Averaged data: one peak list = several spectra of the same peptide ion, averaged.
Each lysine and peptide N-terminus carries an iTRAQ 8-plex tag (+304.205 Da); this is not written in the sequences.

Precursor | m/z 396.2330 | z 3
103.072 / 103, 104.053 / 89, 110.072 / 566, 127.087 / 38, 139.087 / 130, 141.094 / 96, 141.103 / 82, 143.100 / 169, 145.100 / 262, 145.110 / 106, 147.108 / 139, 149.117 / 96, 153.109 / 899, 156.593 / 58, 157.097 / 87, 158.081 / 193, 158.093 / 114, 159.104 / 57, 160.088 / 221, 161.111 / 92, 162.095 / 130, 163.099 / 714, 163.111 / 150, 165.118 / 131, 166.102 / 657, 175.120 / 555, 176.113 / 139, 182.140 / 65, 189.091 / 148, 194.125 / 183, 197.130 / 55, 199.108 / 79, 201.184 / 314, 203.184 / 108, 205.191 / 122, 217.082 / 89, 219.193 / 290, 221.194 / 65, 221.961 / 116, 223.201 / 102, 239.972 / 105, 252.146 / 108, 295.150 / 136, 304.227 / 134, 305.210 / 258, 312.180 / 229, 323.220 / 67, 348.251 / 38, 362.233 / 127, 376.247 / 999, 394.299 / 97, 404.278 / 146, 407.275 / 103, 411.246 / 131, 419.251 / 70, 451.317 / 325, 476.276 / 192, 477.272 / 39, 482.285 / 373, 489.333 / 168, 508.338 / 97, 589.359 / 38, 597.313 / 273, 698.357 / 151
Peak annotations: 175.120 = y1 | 312.180 = y2 | 156.593 = y2++ | 411.246 = y3 | 482.285 = y4 | 597.313 = y5 | 698.357 = y6 | 376.247 = b1 | 489.333 = b2 | 158.093 = y1-NH3 | 295.150 = y2-NH3 | 348.251 = a1 | 110.072 = imm(H) | 305.210 = cleaved tag
Candidate peptides:
* ALTDAVHR (0.99)
Molecular formula: C44[13C]7H87N16[15N]O15
Calculated monoisotopic mass: 1185.6773 Da
Cleavages seen: 7 of 7
Source protein: Pyridoxine/pyridoxal/pyridoxamine kinase (pdxK, P40191)

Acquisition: Sampled organism(s): Escherichia coli. The fragments were produced by HCD.